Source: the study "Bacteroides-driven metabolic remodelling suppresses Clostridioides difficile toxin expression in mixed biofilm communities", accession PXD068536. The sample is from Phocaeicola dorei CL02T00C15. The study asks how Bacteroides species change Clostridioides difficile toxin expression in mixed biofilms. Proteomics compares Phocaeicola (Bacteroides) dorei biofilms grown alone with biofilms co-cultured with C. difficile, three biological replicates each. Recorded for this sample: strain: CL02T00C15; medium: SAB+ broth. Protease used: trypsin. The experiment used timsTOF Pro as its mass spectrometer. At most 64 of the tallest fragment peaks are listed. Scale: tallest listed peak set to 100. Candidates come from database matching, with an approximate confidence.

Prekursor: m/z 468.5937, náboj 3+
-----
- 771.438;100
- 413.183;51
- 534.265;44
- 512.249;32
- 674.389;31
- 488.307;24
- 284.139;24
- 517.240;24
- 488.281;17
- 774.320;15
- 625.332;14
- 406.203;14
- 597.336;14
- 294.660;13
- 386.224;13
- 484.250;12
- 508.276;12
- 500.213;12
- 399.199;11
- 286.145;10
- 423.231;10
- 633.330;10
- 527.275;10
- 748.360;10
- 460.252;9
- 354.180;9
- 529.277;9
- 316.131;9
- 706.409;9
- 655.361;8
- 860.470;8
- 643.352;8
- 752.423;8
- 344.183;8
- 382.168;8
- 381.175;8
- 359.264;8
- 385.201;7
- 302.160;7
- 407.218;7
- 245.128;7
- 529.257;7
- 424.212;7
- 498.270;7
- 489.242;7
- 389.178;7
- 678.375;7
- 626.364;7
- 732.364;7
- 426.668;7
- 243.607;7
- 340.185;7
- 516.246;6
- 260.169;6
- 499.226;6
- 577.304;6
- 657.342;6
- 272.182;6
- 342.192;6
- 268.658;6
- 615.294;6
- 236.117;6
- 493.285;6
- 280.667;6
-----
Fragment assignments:
| m/z | ion |
|---|---|
| 359.26 | y3 +VIK |
| 488.31 | y4 +E |
| 674.39 | y5 +W |
| 771.44 | y6 +P |
| 386.22 | y6 2+ |
| 406.20 | b3 +YKN |
| 534.27 | b4 +Q |
| 633.33 | b5 +V |
| 389.18 | b3-NH3 |
| 517.24 | b4-NH3 |
| 413.18 | internal PWE |
| 512.25 | internal VPWE |
| 625.33 | internal PWEVI |
Likeliest peptide: YKNQVPWEVIK
Est. probability: 99%
Other candidates: n/a
Modifications: none
Share of listed intensity explained: 46%
Residues whose order the peaks leave open: Y1-N3, V9-K11